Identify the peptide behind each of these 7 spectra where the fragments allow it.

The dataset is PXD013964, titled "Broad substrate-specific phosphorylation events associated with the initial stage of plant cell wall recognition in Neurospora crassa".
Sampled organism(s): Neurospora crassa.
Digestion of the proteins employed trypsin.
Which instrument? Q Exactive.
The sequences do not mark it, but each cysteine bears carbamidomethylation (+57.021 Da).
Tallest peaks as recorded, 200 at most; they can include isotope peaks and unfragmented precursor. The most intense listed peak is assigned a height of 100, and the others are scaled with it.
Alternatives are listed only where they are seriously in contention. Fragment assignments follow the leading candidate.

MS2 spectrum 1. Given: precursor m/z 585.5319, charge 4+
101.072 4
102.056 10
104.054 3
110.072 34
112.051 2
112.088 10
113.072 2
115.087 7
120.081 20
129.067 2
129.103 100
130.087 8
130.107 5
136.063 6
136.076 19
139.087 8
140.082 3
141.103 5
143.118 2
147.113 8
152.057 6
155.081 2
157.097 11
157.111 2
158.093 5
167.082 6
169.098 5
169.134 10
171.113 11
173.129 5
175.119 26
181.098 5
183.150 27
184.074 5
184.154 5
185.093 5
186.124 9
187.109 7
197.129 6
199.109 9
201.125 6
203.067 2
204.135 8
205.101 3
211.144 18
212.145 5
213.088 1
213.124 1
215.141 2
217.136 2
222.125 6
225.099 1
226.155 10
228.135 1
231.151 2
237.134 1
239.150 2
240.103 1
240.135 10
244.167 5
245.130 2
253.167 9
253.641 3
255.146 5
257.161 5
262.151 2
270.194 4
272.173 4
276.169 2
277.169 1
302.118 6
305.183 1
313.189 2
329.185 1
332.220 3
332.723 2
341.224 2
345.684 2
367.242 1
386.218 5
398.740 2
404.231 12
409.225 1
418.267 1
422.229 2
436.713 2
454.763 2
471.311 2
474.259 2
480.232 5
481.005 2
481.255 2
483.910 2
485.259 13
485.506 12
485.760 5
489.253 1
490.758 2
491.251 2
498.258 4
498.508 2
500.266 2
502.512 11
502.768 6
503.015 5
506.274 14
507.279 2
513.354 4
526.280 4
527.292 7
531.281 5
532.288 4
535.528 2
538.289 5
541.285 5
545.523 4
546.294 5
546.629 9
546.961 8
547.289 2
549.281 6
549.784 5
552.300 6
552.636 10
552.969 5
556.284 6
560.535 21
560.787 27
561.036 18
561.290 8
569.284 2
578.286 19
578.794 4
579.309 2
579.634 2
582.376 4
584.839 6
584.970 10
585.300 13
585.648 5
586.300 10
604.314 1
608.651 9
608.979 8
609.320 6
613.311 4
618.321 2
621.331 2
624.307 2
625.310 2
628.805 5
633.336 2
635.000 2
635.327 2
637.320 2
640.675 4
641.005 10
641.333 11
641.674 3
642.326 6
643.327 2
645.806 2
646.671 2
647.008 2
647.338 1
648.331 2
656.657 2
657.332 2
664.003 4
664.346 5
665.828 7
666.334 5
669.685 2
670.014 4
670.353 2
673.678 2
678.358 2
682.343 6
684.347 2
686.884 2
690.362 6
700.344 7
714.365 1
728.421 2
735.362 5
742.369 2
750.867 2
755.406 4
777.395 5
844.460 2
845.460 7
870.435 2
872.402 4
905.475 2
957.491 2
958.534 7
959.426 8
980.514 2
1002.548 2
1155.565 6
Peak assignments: 101.072 -> immonium Q, 104.054 -> immonium M, 110.072 -> immonium H, 112.088 -> immonium R-NH3, 136.076 -> immonium Y, 158.093 -> y1-NH3, 175.119 -> y1, 253.167 -> b3-H2O, 422.229 -> y7-H3PO4(2+), 481.255 -> b7-H2O, 485.259 -> b13(2+), 485.760 -> b13(2+) iso1, 490.758 -> y8-H3PO4(2+), 513.354 -> y4, 556.284 -> b8, 560.787 -> precursor-H3PO4(4+), 561.036 -> precursor-H3PO4(4+) iso1, 561.290 -> precursor-H3PO4(4+) iso2, 569.284 -> precursor-CH4SO(4+), 582.376 -> y5-H3PO4, 613.311 -> b9, 700.344 -> b10, 714.365 -> y12-H3PO4(2+), 870.435 -> b12, 980.514 -> y8-H3PO4
Assignment: KAAGGGGGGSLGVYQHM[Oxidation]NS[Phospho]PLKR picked at isotope +1
Posterior probability: 0.45
Other candidates: KAAGGGGGGSLGVY[Phospho]QHM[Oxidation]NSPLKR picked at isotope +1, 0.10

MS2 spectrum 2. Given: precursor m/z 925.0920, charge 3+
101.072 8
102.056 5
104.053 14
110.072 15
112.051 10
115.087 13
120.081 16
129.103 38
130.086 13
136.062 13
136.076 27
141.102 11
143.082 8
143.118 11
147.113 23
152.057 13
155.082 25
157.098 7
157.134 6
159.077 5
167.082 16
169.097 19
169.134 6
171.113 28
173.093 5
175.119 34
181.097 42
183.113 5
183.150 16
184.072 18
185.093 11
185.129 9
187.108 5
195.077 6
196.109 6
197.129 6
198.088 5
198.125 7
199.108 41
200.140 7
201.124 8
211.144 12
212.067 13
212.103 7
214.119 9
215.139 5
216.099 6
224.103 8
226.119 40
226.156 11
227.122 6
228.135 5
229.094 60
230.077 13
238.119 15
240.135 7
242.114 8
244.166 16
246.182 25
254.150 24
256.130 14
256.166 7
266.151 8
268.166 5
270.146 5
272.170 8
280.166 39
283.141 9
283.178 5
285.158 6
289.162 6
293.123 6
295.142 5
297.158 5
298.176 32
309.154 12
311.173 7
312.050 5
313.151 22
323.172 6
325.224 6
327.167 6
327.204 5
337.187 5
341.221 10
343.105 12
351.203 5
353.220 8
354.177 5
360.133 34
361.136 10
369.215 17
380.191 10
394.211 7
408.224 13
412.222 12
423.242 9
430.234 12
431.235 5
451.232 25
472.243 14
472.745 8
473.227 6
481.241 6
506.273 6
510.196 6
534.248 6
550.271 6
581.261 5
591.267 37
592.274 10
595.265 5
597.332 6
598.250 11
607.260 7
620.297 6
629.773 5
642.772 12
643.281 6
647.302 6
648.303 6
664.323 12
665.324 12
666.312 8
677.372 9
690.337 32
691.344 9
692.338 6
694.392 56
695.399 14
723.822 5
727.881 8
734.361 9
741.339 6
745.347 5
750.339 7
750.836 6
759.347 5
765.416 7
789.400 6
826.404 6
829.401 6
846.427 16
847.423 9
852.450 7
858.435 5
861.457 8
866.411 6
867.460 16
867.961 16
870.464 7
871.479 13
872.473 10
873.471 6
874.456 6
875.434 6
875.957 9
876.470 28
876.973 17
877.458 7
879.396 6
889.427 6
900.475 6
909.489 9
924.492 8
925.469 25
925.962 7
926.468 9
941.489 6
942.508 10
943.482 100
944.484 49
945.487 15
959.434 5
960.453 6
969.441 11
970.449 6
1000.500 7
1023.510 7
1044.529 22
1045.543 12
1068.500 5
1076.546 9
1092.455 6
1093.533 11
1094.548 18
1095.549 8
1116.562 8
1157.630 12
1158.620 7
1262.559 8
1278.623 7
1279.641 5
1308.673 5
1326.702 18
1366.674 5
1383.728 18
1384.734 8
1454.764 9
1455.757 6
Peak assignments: 104.053 -> immonium M, 110.072 -> immonium H, 143.118 -> a2, 171.113 -> b2, 175.119 -> y1, 214.119 -> int VGG, 224.103 -> int GSP-H2O, 229.094 -> int GGGG, 238.119 -> int PSA-H2O, 242.114 -> int GSP, 254.150 -> int PGV, 256.130 -> int PSA, 256.166 -> int GVV, 268.166 -> b3, 289.162 -> y2, 341.221 -> a4, 351.203 -> b4-H2O, 353.220 -> int PGVV, 360.133 -> int GGMN, 361.136 -> int GGMN iso1, 369.215 -> b4, 472.243 -> y10(2+), 472.745 -> y10(2+) iso1, 506.273 -> b5, 534.248 -> y5, 591.267 -> y6, 592.274 -> y6 iso1, 690.337 -> y7, 691.344 -> y7 iso1, 723.822 -> b19-H3PO4(2+), 759.347 -> b20-H3PO4(2+), 789.400 -> y8, 829.401 -> y9-NH3, 846.427 -> y9, 847.423 -> y9 iso1, 866.411 -> b22-H3PO4(2+), 943.482 -> y10, 944.484 -> y10 iso1, 945.487 -> y10 iso2, 1044.529 -> y11, 1262.559 -> b17-H3PO4
Assignment: GLPTHGS[Phospho]GGGGGGGSGSPSALTPGVVGGGMNR picked at isotope +1
Posterior probability: 0.35
Other candidates: GLPTHGSGGGGGGGSGS[Phospho]PSALTPGVVGGGMNR picked at isotope +1, 0.30; GLPTHGSGGGGGGGSGSPS[Phospho]ALTPGVVGGGMNR picked at isotope +1, 0.10; GLPT[Phospho]HGSGGGGGGGSGSPSALTPGVVGGGMNR picked at isotope +1, 0.05

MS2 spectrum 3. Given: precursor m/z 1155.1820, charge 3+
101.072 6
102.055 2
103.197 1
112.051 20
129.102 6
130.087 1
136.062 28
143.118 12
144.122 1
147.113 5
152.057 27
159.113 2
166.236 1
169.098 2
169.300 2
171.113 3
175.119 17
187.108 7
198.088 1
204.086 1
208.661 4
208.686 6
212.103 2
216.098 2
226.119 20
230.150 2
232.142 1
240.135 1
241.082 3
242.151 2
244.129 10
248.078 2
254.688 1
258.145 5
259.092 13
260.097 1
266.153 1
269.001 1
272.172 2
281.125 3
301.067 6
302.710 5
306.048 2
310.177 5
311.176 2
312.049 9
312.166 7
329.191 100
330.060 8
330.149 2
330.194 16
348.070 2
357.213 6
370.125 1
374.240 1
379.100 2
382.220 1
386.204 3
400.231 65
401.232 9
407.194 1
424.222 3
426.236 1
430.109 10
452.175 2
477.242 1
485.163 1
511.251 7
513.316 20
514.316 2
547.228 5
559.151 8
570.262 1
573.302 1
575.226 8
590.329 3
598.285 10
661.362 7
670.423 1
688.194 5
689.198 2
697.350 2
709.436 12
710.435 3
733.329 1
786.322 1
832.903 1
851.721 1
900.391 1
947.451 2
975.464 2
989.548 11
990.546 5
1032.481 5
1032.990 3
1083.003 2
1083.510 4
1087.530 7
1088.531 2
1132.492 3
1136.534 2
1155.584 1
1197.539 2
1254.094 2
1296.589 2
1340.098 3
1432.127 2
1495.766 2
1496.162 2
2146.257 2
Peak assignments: 101.072 -> immonium Q, 129.102 -> y1-H2O, 130.087 -> y1-NH3, 147.113 -> y1, 159.113 -> a2, 169.098 -> b2-H2O, 187.108 -> b2, 226.119 -> b3-H2O, 244.129 -> b3, 310.177 -> y2, 357.213 -> b4, 407.194 -> y3-NH3, 424.222 -> y3, 511.251 -> y4, 598.285 -> y5, 697.350 -> y6, 832.903 -> y17-H3PO4(2+), 975.464 -> y22-H3PO4(2+), 1032.481 -> y24-H3PO4(2+), 1032.990 -> y24-H3PO4(2+) iso1, 1083.003 -> y25-H3PO4(2+), 1083.510 -> y25-H3PO4(2+) iso1
Assignment: VSGIQSNGDLNNTGGGGGGGGGTTGRPAS[Phospho]NSVSSNYK picked at isotope +2
Posterior probability: 0.40
Other candidates: VSGIQSNGDLNNTGGGGGGGGGTTGRPASNS[Phospho]VSSNYK picked at isotope +2, 0.25; VSGIQSNGDLNNTGGGGGGGGGT[Phospho]TGRPASNSVSSNYK picked at isotope +2, 0.15; VSGIQSNGDLNNTGGGGGGGGGTT[Phospho]GRPASNSVSSNYK picked at isotope +2, 0.10

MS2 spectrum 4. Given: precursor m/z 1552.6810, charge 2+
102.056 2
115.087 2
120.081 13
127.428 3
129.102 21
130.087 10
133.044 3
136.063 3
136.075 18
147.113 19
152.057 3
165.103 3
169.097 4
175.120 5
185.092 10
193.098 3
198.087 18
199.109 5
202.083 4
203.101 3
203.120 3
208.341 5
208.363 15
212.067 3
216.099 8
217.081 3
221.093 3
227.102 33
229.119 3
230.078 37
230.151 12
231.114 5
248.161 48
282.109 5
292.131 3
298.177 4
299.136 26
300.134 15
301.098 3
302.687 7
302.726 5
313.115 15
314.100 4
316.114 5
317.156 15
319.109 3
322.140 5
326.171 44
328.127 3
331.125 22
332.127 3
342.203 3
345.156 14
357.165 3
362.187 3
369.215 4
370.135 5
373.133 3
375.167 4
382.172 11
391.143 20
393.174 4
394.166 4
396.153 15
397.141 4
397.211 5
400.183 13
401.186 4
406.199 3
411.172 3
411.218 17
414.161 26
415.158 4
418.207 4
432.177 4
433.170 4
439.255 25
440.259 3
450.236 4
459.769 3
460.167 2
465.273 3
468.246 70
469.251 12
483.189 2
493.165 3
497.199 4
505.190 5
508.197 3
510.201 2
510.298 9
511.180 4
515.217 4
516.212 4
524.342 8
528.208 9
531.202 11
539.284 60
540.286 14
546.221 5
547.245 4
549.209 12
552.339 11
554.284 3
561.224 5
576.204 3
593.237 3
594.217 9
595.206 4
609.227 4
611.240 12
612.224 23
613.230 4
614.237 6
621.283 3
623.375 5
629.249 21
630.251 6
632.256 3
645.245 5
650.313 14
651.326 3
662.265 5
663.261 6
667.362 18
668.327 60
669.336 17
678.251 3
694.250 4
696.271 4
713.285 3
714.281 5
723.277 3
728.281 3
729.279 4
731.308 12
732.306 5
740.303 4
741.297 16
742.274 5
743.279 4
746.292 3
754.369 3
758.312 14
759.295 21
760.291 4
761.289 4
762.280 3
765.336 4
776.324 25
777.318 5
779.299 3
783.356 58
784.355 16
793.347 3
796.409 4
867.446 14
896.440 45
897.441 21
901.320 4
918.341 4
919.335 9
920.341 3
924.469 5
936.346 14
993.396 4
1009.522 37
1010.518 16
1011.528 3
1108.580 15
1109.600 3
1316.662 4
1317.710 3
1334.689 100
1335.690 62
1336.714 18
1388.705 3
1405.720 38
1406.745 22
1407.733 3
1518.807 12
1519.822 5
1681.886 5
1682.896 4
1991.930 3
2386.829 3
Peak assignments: 102.056 -> immonium E, 120.081 -> immonium F, 129.102 -> y1-H2O, 130.087 -> y1-NH3, 133.044 -> immonium C(cam), 136.075 -> immonium Y, 147.113 -> y1, 169.097 -> int AP, 185.092 -> int TT-H2O, 193.098 -> int GY-CO, 198.087 -> int TN-H2O, 199.109 -> int PE-CO, 202.083 -> a2, 203.101 -> int TT, 212.067 -> b2-H2O, 216.099 -> int TN, 217.081 -> int DT, 221.093 -> int GY, 227.102 -> int PE, 229.119 -> int EV, 230.078 -> b2, 230.151 -> y2-H2O, 248.161 -> y2, 292.131 -> int AGY, 301.098 -> int CGT-H2O, 313.115 -> b3-H2O, 314.100 -> b3-NH3, 316.114 -> int DEA, 319.109 -> int CGT, 322.140 -> int GYT, 326.171 -> int PEV, 331.125 -> b3, 332.127 -> b3 iso1, 342.203 -> int EVL, 397.211 -> int APEV, 406.199 -> int EYL, 414.161 -> b4-H2O, 432.177 -> b4, 439.255 -> int PEVL, 440.259 -> int PEVL iso1, 450.236 -> y4-H2O, 468.246 -> y4, 469.251 -> y4 iso1, 528.208 -> b5-H2O, 539.284 -> y5, 540.286 -> y5 iso1, 546.221 -> b5, 552.339 -> int PEVLL, 629.249 -> b6-H2O, 630.251 -> b6-H2O iso1, 650.313 -> y6-H2O, 668.327 -> y6, 669.336 -> y6 iso1, 765.336 -> y7-H2O, 776.324 -> b7-H2O, 783.356 -> y7, 784.355 -> y7 iso1, 896.440 -> y8, 897.441 -> y8 iso1, 936.346 -> b8-H2O, 1009.522 -> y9, 1010.518 -> y9 iso1, 1011.528 -> y9 iso2, 1108.580 -> y10, 1334.689 -> y12, 1335.690 -> y12 iso1, 1388.705 -> y13-NH3, 1405.720 -> y13, 1518.807 -> y14, 1519.822 -> y14 iso1, 1681.886 -> y15, 1682.896 -> y15 iso1, 1991.930 -> y17
Assignment: NDTTNTFCGTT[Phospho]EYLAPEVLLDEAGYTK picked at isotope +1
Posterior probability: 0.40
Other candidates: NDTTNT[Phospho]FCGTTEYLAPEVLLDEAGYTK picked at isotope +1, 0.35; NDTTNTFCGT[Phospho]TEYLAPEVLLDEAGYTK picked at isotope +1, 0.20

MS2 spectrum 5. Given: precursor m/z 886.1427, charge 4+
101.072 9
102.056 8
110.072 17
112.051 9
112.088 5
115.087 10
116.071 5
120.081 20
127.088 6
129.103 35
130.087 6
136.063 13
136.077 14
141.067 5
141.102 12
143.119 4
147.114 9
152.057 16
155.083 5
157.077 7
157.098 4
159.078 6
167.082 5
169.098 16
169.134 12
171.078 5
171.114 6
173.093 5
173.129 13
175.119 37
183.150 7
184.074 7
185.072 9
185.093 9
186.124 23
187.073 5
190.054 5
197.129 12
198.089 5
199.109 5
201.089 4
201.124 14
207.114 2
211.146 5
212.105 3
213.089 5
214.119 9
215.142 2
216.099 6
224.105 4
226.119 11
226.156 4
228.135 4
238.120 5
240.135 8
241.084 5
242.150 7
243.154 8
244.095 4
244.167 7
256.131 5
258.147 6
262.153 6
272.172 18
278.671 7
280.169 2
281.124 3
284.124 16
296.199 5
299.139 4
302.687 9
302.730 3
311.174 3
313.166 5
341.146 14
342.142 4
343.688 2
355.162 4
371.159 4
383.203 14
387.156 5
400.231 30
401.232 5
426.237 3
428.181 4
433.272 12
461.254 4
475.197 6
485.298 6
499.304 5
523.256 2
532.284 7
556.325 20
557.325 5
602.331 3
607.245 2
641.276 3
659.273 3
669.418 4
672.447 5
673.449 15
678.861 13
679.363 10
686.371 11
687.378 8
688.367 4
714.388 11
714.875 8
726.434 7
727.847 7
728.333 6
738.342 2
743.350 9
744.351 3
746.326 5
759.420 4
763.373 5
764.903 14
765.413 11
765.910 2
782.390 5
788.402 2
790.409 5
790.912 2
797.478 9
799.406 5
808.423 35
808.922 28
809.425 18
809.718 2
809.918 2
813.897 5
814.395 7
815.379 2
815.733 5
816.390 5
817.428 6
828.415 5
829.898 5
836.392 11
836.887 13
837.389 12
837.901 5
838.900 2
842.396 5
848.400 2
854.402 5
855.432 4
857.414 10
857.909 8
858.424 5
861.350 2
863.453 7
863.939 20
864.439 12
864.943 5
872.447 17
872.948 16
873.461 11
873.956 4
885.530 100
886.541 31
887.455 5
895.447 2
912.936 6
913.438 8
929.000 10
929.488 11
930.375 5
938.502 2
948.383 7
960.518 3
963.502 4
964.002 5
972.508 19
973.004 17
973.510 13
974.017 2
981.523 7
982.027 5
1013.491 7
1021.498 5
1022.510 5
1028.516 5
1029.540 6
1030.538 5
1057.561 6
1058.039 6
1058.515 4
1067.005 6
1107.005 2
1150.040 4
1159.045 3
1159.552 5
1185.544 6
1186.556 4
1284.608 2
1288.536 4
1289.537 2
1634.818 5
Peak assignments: 101.072 -> immonium Q, 112.088 -> immonium R-NH3, 120.081 -> immonium F, 136.077 -> immonium Y, 175.119 -> y1, 228.135 -> int GLG, 238.120 -> int SPA-H2O, 240.135 -> int GLS-H2O, 242.150 -> int AGL, 244.095 -> int ADG, 256.131 -> int SPA, 258.147 -> int GLS, 278.671 -> y5(2+), 284.124 -> int PAD, 299.139 -> int GSGP, 341.146 -> int PADG, 371.159 -> int DSPA, 383.203 -> y3-NH3, 387.156 -> int PSSD, 400.231 -> y3, 401.232 -> y3 iso1, 475.197 -> b6-H3PO4, 499.304 -> y4, 556.325 -> y5, 557.325 -> y5 iso1, 659.273 -> b8-H3PO4, 669.418 -> y6, 678.861 -> y13-H3PO4(2+), 679.363 -> y13-H3PO4(2+) iso1, 714.388 -> y14-H3PO4(2+), 726.434 -> y7, 727.847 -> y13(2+), 746.326 -> b9-H3PO4, 763.373 -> y14(2+), 764.903 -> y15-H3PO4(2+), 797.478 -> y8, 808.423 -> y16-H3PO4(2+), 808.922 -> y16-H3PO4(2+) iso1, 809.425 -> y16-H3PO4(2+) iso2, 813.897 -> y15(2+), 814.395 -> y15(2+) iso1, 848.400 -> y16-H2O(2+), 857.414 -> y16(2+), 857.909 -> y16(2+) iso1, 861.350 -> b10-H3PO4, 872.447 -> y17-H3PO4(2+), 872.948 -> y17-H3PO4(2+) iso1, 912.936 -> y17-NH3(2+), 913.438 -> y17-NH3(2+) iso1, 929.000 -> y18-H3PO4(2+), 948.383 -> b11-H3PO4, 972.508 -> y19-H3PO4(2+), 973.004 -> y19-H3PO4(2+) iso1, 973.510 -> y19-H3PO4(2+) iso2, 974.017 -> y19-H3PO4(2+) iso3, 1021.498 -> y19(2+), 1029.540 -> y10-H3PO4, 1030.538 -> y10-H3PO4 iso1, 1057.561 -> y21-H3PO4(2+), 1288.536 -> b15-H3PO4, 1289.537 -> b15-H3PO4 iso1
Assignment: FS[Phospho]GGSGPSSDSPADGLSLQSTAGNRYS[Phospho]AGLGVPQR picked at isotope +1
Posterior probability: 0.40
Other candidates: FSGGS[Phospho]GPSSDSPADGLSLQSTAGNRYS[Phospho]AGLGVPQR picked at isotope +1, 0.20; FSGGSGPSSDS[Phospho]PADGLSLQSTAGNRYS[Phospho]AGLGVPQR picked at isotope +1, 0.20; FSGGSGPSS[Phospho]DSPADGLSLQSTAGNRYS[Phospho]AGLGVPQR picked at isotope +1, 0.05

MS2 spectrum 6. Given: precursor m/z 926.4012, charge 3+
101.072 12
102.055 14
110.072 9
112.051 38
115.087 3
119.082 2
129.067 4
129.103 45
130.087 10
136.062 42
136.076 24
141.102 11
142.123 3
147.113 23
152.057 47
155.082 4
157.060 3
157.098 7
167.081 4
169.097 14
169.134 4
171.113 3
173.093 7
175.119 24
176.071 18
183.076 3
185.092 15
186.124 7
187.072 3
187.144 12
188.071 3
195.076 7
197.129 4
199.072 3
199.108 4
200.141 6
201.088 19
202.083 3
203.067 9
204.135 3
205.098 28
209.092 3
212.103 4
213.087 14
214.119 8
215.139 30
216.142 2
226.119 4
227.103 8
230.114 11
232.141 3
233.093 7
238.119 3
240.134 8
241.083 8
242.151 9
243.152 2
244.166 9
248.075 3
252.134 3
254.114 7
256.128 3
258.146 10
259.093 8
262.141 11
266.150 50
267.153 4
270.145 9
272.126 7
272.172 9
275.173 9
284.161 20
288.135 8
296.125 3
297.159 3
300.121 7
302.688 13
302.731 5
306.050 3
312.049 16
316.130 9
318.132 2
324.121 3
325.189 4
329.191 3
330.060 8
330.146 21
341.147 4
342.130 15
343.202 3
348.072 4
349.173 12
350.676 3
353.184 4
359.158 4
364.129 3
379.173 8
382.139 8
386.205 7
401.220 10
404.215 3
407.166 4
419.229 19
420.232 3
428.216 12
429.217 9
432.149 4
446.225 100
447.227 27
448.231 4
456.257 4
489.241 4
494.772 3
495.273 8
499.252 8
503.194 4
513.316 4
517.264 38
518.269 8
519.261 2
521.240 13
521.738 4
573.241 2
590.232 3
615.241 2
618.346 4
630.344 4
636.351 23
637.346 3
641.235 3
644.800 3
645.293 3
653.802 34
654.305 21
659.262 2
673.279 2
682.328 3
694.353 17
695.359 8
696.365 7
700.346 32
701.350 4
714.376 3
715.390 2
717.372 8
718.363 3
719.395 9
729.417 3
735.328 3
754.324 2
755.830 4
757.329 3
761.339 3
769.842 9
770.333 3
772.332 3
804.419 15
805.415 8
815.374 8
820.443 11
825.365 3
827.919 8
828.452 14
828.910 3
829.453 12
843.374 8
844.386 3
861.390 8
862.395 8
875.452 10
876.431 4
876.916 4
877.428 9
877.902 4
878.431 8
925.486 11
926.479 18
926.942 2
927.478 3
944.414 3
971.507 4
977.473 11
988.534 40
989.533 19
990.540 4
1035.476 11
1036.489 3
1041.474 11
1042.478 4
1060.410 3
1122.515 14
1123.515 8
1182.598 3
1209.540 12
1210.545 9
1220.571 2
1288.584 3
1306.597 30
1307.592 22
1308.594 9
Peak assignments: 101.072 -> immonium Q, 102.055 -> immonium E, 129.103 -> y1-H2O, 130.087 -> y1-NH3, 147.113 -> y1, 203.067 -> b2, 258.146 -> y2-NH3, 275.173 -> y2, 386.205 -> y3-H2O, 404.215 -> y3, 494.772 -> y9(2+), 495.273 -> y9(2+) iso1, 618.346 -> y5, 673.279 -> b7-H3PO4, 719.395 -> y6, 820.443 -> y7, 828.910 -> y16-H2O(2+), 971.507 -> y9-NH3, 988.534 -> y9, 989.533 -> y9 iso1, 990.540 -> y9 iso2
Assignment: SDS[Phospho]NLSSSGDAGAAEETQPATTTLEQK picked at isotope +2
Posterior probability: 0.15
Other candidates: SDSNLSSSGDAGAAEET[Phospho]QPATTTLEQK picked at isotope +2, 0.15; SDSNLS[Phospho]SSGDAGAAEETQPATTTLEQK picked at isotope +2, 0.15; S[Phospho]DSNLSSSGDAGAAEETQPATTTLEQK picked at isotope +2, 0.10

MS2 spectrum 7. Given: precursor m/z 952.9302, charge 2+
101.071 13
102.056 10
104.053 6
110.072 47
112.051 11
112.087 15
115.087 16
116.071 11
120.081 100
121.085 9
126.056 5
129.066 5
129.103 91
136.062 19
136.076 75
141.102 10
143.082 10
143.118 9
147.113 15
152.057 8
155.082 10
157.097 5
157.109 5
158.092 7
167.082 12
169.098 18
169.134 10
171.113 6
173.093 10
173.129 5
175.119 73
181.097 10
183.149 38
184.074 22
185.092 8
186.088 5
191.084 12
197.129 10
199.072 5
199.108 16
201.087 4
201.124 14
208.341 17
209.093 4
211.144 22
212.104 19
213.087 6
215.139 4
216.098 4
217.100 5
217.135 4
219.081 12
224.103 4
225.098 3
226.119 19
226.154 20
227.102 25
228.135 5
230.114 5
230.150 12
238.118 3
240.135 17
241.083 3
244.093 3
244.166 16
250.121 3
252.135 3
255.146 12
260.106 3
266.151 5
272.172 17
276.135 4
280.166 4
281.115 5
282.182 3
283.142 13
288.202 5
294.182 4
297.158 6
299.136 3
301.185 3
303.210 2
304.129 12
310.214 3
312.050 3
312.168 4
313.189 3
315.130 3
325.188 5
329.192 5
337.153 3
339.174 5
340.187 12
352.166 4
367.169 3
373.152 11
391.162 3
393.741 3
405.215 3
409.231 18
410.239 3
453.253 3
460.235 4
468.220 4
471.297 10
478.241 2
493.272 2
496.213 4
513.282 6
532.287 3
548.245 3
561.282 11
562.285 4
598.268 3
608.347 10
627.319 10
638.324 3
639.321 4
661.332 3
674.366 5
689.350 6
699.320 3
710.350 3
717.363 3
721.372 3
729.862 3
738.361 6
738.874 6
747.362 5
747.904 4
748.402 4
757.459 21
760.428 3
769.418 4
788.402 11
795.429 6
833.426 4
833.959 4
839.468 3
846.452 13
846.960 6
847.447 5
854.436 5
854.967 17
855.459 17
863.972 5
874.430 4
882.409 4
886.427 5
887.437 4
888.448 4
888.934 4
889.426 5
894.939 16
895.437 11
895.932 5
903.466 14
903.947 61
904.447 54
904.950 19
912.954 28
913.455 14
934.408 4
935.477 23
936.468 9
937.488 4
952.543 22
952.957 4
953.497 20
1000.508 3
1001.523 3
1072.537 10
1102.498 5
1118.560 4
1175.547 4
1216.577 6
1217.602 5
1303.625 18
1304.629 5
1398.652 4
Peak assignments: 104.053 -> immonium M, 110.072 -> immonium H, 112.087 -> immonium R-NH3, 120.081 -> immonium F, 121.085 -> immonium F iso1, 157.109 -> y1-H2O, 158.092 -> y1-NH3, 175.119 -> y1, 255.146 -> y2-NH3, 272.172 -> y2, 304.129 -> b3-H3PO4, 312.168 -> y3-NH3, 329.192 -> y3, 391.162 -> b4-H3PO4, 460.235 -> y4, 561.282 -> y5, 562.285 -> y5 iso1, 674.366 -> y6, 788.402 -> y7, 935.477 -> y8, 1072.537 -> y9, 1303.625 -> y12, 1304.629 -> y12 iso1
Assignment: S[Phospho]SFSLSGSHFNITMGPR
Posterior probability: 0.70
Other candidates: SSFS[Phospho]LSGSHFNITMGPR, 0.10; SS[Phospho]FSLSGSHFNITMGPR, 0.05